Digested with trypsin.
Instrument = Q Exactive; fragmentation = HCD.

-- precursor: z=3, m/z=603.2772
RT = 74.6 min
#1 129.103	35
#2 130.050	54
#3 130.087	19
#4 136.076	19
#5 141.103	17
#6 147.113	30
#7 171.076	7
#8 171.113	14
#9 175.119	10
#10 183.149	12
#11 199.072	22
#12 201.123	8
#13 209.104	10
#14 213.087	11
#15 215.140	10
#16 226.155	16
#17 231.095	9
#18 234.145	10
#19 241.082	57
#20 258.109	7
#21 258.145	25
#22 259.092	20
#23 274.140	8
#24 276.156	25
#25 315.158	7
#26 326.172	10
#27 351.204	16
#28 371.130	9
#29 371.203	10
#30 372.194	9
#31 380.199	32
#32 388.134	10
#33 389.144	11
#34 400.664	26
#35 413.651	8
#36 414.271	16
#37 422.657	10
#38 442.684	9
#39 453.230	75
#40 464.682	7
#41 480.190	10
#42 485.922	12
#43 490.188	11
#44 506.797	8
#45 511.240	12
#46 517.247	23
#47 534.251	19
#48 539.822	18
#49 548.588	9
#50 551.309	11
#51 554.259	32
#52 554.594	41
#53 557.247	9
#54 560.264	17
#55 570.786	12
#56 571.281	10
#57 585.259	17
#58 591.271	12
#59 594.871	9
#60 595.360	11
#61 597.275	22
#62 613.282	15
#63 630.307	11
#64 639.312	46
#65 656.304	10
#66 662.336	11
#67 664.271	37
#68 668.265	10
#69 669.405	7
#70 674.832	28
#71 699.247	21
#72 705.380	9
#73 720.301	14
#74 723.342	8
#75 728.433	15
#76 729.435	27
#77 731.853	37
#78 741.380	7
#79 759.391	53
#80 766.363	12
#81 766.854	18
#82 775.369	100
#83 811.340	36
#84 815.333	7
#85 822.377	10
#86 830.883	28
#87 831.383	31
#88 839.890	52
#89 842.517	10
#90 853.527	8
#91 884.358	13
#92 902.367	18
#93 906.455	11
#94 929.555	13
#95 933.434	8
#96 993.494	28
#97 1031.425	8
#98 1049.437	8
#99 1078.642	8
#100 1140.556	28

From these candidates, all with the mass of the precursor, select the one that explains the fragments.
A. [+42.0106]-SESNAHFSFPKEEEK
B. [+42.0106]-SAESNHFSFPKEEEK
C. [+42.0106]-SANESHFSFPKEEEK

[+42.0106]-SESNAHFSFPKEEEK, option A.

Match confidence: 99%
Ion assignments: y1-H2O (129.103) | b1 (130.050) | y1-NH3 (130.087) | y1 (147.113) | int. AH (209.104) | int. PK (226.155) | a2 (231.095) | b2-H2O (241.082) | y2-H2O (258.145) | b2 (259.092) | y2 (276.156) | y6++ (380.199) | int. EEE (388.134) | b8-H2O++ (442.684) | y13+++ (517.247) | y14+++ (560.264) | y9++ (570.786) | precursor-H2O+++ (597.275) | int. PKEEE (613.282) | y10-H2O++ (630.307) | y10++ (639.312) | y5 (662.336) | b6 (668.265) | y11++ (674.832) | y12-NH3++ (723.342) | y12++ (731.853) | y6-H2O (741.380) | y6 (759.391) | y13-H2O++ (766.363) | y13-NH3++ (766.854) | y13++ (775.369) | b7 (815.333) | y14-H2O++ (830.883) | y14-NH3++ (831.383) | y14++ (839.890) | b8-H2O (884.358) | b8 (902.367) | y7 (906.455) | y8 (993.494) | b9-H2O (1031.425) | b9 (1049.437) | y9 (1140.556)